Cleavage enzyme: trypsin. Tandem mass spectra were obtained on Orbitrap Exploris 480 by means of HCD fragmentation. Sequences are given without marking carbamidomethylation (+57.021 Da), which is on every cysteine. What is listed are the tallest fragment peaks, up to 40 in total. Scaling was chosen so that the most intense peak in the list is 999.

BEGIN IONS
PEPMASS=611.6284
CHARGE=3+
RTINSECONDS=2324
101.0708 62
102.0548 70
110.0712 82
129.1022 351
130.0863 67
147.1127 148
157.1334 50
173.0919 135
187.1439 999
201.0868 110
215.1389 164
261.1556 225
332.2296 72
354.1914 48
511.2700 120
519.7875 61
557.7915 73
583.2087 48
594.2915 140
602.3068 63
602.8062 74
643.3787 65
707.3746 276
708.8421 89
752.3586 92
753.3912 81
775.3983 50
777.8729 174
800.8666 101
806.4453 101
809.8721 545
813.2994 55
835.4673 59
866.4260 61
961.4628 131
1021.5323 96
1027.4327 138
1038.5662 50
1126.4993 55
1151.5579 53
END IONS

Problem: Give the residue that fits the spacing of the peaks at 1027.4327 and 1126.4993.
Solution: The spacing comes out at 99.0666. That corresponds to valine (V), residue mass 99.0684.

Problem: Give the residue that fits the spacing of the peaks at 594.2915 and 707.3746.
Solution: The step is 113.0831; leucine or isoleucine (L/I) has residue mass 113.0841 and matches it.

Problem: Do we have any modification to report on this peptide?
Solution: Yes (oxidation on M12).

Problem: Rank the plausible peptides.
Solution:
1. TIDSHQDTEVLM[Oxidation]DGKK: 99%

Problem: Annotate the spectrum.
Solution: y1 147.1127 | y3 332.2296 | y5 594.2915 | y6 707.3746 | y6 2+ 354.1914 | y7 806.4453 | y10 1151.5579 | y12 2+ 708.8421 | y13 2+ 752.3586 | y14 2+ 809.8721 | b2 215.1389 | b9 1027.4327 | b10 1126.4993 | y1-H2O 129.1022 | y1-NH3 130.0863 | y6-CH4SO 643.3787 | y14-CH4SO 2+ 777.8729 | y14-H2O 2+ 800.8666 | a2 187.1439 | immonium Q 101.0708 | immonium E 102.0548 | immonium H 110.0712

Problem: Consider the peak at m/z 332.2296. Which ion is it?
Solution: At m/z 332.2296 the ion is y3, which denotes the last 3 residues (GKK), charge 1+.

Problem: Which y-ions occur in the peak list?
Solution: y1, y3, y5, y6, y7, y10, y12, y13 and y14.